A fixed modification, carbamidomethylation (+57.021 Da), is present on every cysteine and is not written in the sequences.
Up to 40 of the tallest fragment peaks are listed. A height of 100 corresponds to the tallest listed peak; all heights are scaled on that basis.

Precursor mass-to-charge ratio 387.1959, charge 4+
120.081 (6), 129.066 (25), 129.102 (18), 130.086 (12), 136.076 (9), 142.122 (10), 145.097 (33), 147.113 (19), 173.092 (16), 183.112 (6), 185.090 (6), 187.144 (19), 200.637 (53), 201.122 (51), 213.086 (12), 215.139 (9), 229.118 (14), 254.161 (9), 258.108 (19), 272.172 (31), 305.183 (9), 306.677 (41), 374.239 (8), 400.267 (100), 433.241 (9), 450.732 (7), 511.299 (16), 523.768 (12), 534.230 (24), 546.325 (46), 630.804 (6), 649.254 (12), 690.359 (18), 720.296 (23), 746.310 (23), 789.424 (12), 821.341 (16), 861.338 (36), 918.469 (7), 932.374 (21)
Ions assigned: y3 at 400.267, y3++ at 200.637, y5++ at 306.677, int. DFRD at 534.230, a2 at 187.144, y1 at 147.113, y1-H2O at 129.102, y1-NH3 at 130.086, b2 at 215.139, F immonium at 120.081, y10++ at 630.804
Leading candidate: LTADFRDDPDPRK
P(correct): 90%
PTMs: none
Molecular formula: C66H104N20O23
Mass error: -2.5 ppm
Explained intensity: 37%
Backbone bonds with an ion: 5 of 12
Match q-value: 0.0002
Residues whose order the peaks leave open: L1-T2, D4-D8, P9-D10, P11-R12

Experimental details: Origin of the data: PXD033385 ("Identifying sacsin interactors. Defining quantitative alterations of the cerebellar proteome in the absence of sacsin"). The study's record names Homo sapiens and Mus musculus. Experimental condition: strain: C57BL/6; material: cerebellum; genotype: Sacs knockout; extract: whole tissue lysate (8 M urea); method: Orbitrap Exploris 480. The peptides come from proteins digested with trypsin. The peptide ions were fragmented by HCD.